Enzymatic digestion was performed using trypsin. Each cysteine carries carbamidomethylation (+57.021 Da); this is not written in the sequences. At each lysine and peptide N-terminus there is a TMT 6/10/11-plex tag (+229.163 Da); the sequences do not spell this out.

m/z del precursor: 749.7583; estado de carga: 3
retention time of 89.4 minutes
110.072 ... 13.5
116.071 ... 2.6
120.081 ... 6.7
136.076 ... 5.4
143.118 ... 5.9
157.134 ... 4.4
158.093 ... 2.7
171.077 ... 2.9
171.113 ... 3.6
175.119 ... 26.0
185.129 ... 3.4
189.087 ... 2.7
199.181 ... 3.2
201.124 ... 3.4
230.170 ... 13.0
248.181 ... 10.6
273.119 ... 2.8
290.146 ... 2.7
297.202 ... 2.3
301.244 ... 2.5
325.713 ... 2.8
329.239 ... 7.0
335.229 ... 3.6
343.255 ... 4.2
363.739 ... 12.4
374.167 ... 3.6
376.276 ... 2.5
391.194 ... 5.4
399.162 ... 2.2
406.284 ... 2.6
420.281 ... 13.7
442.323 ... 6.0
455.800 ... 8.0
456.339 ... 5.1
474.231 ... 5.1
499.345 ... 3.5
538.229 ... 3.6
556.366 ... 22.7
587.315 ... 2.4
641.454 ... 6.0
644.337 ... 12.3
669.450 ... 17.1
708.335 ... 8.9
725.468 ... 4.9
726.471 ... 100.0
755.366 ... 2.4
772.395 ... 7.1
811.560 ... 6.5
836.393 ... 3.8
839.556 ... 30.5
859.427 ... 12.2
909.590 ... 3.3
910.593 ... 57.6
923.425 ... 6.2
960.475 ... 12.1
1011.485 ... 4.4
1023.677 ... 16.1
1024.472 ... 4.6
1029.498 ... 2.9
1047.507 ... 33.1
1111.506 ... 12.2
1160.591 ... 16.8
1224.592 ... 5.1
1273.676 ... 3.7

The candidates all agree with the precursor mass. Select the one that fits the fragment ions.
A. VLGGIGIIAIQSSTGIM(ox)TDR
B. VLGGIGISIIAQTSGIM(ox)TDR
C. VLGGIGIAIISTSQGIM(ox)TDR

C. Counting the matched b and y ions gives 15 for A, 13 for B and 19 for C.

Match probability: 0.99
Peak identities: 143.12 = int(LG-CO); 157.13 = int(IA-CO); 158.09 = y1-NH3; 171.08 = int(ST-H2O); 171.11 = int(LG); 175.12 = y1; 185.13 = int(IA); 189.09 = int(ST); 201.12 = int(IS); 230.17 = whole tag; 273.12 = y2-NH3; 290.15 = y2; 301.24 = a1; 329.24 = b1; 374.17 = y3-NH3; 391.19 = y3; 442.32 = b2; 474.23 = y4-CH4SO; 499.35 = b3; 538.23 = y4; 556.37 = b4; 587.32 = y5-CH4SO; 641.45 = a5; 644.34 = y6-CH4SO; 669.45 = b5; 708.34 = y6; 726.47 = b6; 772.40 = y7-CH4SO; 811.56 = a7; 836.39 = y7; 839.56 = b7; 859.43 = y8-CH4SO; 910.59 = b8; 923.43 = y8; 960.48 = y9-CH4SO; 1023.68 = b9; 1024.47 = y9; 1047.51 = y10-CH4SO; 1111.51 = y10; 1160.59 = y11-CH4SO; 1224.59 = y11; 1273.68 = y12-CH4SO